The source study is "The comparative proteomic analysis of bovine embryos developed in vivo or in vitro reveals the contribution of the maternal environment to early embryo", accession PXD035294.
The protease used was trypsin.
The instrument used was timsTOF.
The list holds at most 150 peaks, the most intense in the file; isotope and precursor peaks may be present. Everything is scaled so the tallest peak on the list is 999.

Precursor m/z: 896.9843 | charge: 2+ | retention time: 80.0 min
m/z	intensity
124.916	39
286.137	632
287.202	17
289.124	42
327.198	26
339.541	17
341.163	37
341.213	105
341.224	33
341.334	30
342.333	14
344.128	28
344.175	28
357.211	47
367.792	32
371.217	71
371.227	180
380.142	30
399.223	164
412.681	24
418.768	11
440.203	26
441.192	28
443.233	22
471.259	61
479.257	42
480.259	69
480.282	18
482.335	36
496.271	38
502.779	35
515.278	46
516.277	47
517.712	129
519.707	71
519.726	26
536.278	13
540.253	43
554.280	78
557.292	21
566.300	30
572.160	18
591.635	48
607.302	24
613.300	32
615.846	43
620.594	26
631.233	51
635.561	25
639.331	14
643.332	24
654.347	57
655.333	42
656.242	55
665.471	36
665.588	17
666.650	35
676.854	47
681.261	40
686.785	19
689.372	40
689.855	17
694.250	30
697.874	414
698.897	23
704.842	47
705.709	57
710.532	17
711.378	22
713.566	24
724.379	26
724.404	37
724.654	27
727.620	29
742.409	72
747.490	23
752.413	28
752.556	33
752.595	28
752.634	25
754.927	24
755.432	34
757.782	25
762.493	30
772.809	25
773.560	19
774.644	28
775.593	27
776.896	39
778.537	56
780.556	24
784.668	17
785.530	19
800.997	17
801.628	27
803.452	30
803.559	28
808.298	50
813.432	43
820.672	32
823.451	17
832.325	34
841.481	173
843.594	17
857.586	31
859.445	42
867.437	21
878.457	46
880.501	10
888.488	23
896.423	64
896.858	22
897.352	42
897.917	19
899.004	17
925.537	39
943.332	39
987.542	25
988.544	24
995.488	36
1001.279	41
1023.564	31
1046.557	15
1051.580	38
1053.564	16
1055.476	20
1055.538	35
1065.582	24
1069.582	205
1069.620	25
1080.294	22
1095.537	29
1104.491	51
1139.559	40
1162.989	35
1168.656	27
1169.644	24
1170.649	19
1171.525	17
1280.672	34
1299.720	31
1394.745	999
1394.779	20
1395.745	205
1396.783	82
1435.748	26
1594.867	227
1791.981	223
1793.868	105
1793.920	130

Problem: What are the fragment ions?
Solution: y3 +PPK at 341.213; y5 +SS at 515.278; y6 +Q at 643.332; y7 +V at 742.409; y8 +V at 841.481; y10 +DL at 1069.582; y11 +V at 1168.656; y13 +PE at 1394.745; y13++ at 697.874; b3 +GLD at 286.137; b4 +I at 399.223; b5 +P at 496.271; b7 +EV at 724.379; b10 +DLV at 1051.580; y7-H2O at 724.404; y8-H2O at 823.451; y12-NH3 at 1280.672; y13-NH3++ at 689.372; b6-H2O at 607.302; b14-NH3 at 1435.748; a4 at 371.227; a10 at 1023.564; VVQ internal at 327.198; PEVD internal at 441.192; PEVDL internal at 554.280; y13 13C at 1395.745

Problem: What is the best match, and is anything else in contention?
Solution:
  GLDIPEVDLVVQSSPPK, 99%

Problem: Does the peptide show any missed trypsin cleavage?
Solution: No missed cleavages.

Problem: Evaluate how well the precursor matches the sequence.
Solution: The error is -4.3 ppm, given a calculated m/z of 896.9882.

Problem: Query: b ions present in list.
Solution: b3, b4, b5, b7 and b10.

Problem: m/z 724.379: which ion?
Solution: The signal at m/z 724.379 corresponds to b7, namely the first 7 residues (GLDIPEV), charge 1+.